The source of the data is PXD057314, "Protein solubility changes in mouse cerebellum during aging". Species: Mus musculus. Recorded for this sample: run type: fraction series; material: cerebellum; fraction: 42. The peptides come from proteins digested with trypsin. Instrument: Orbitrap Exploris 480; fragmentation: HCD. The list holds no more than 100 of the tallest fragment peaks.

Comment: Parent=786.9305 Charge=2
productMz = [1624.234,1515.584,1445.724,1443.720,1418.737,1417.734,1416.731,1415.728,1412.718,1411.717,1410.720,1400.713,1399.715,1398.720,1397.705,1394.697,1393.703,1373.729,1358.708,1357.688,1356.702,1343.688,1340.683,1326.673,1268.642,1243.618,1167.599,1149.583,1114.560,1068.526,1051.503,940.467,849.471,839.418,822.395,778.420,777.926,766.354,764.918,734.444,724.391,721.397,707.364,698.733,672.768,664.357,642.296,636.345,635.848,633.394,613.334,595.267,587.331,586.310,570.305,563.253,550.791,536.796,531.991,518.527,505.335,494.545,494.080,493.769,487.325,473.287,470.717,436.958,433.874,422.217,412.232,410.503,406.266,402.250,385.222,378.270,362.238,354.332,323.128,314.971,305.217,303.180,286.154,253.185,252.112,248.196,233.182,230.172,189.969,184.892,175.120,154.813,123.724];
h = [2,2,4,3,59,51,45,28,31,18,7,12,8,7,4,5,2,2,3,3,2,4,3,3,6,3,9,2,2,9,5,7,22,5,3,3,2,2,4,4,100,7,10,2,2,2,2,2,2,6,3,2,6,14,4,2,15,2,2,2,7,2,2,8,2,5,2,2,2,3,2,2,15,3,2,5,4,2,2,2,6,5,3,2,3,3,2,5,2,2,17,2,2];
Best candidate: [TMTpro]-TVQTDHNAVQR (firm)
PTMs: a TMTpro tag on the N-terminus
Molecular formula: C59[13C]7H110N20[15N]2O22
Calculated mass: 1571.8341 Da
Precursor error: +7.9 ppm
Taxon: Mus musculus
Order not shown by the fragments: none
Annotation: 175.120 = y1, 303.180 = y2, 402.250 = y3, 473.287 = y4, 587.331 = y5, 724.391 = y6, 839.418 = y7, 940.467 = y8, 1068.526 = y9, 1167.599 = y10, 406.266 = b1, 505.335 = b2, 633.394 = b3, 734.444 = b4, 849.471 = b5, 493.769 = b6++, 550.791 = b7++, 586.310 = b8++, 635.848 = b9++, 286.154 = y2-NH3, 385.222 = y3-NH3, 570.305 = y5-NH3, 707.364 = y6-NH3, 822.395 = y7-NH3, 1051.503 = y9-NH3, 1149.583 = y10-H2O, 487.325 = b2-H2O, 378.270 = a1, 777.926 = precursor-H2O++, 778.420 = precursor-NH3++, 252.112 = int(HN), 422.217 = int(HNAV), 305.217 = whole tag, 636.345 = b9++ M+1